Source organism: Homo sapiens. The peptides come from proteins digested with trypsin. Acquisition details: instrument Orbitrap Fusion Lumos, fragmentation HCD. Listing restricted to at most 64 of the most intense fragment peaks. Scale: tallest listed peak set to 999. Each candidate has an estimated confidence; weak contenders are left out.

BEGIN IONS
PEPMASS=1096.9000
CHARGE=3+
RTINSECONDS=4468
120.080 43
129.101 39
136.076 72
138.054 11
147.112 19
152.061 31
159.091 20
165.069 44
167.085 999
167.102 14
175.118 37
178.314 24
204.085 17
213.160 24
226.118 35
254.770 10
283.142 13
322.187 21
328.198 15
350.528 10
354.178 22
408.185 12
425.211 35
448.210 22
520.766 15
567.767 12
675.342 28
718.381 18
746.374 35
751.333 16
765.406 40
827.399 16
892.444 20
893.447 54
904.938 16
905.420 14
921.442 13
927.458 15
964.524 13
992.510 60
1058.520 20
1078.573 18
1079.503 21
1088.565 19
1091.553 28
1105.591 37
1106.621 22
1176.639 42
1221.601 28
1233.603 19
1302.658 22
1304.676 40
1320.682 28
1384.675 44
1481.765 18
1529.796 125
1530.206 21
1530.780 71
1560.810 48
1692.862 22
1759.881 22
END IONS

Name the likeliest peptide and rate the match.
1. LVYPPGFM(+15.99)GLAASLYYPQQAIVFAQVSGER - 98%

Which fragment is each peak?
F immonium 120.08, Y immonium 136.08, y1 175.12, b2 213.16, PQQ internal 354.18, PQQA internal 425.21, y4 448.21, y6 675.34, y7 746.37, y14²⁺ 765.41, y8 893.45, b8 921.44, y9 992.51, y10-NH3 1088.57, b10 1091.55, y10 1105.59, y11 1176.64, b12 1233.60, b13-H2O 1302.66, y12 1304.68, b13 1320.68, y14 1529.80, y15 1692.86, b16 1759.88

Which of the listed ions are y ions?
y1, y4, y6, y7, y8, y9, y10, y11, y12, y14 and y15.